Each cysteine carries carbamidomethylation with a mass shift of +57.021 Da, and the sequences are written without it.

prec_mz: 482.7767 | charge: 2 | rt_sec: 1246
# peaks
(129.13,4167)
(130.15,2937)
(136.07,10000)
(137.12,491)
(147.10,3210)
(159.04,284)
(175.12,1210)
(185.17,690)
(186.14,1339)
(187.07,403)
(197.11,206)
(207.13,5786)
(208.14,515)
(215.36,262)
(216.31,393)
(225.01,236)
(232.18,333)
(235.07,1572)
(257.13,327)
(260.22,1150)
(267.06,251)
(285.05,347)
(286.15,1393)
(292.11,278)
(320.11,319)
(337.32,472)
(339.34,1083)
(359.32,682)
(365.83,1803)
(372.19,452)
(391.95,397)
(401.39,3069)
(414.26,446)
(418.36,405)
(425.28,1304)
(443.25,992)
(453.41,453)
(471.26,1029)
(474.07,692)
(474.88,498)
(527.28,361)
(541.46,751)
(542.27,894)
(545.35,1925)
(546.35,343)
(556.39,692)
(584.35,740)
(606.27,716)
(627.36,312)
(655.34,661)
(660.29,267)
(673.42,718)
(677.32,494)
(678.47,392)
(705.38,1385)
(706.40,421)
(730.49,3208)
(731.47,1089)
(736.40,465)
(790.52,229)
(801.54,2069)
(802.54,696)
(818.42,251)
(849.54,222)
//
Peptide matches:
  YAGKGEVIK, 99%
Modifications: none
Chemical formula: C44H73N11O13
Mass error: -0.1 ppm
Intensity explained: 51%
Backbone bonds with an ion: 7 of 8
Source protein: Methanol:N,N-dimethyl-4-nitrosoaniline oxidoreductase (MSMEI_6081, I7GAD7)
Residues the ladder does not order: G5-E6
Peak labels:
y(1) 147.10
y(2) 260.22
y(3) 359.32
y(5) 545.35
y(6) 673.42
y(7) 730.49
y(7) 2+ 365.83
y(8) 801.54
y(8) 2+ 401.39
b(2) 235.07
b(3) 292.11
b(6) 606.27
b(7) 705.38
b(8) 818.42
y(1)-H2O 129.13
y(4)-NH3 471.26
y(5)-H2O 527.28
y(6)-H2O 655.34
a(2) 207.13
y(5) isotope 546.35
b(7) isotope 706.40
y(7) isotope 731.47
y(8) isotope 802.54

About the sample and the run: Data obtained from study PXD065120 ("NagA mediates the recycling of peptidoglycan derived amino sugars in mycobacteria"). Sample: Mycolicibacterium smegmatis. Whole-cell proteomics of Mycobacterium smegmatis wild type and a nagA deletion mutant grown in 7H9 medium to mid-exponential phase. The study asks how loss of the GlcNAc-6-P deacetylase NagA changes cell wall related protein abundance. Digestion enzyme: trypsin. Tandem mass spectra were obtained on Orbitrap Fusion. MS2 resolution: low (0.5 m/z tolerance).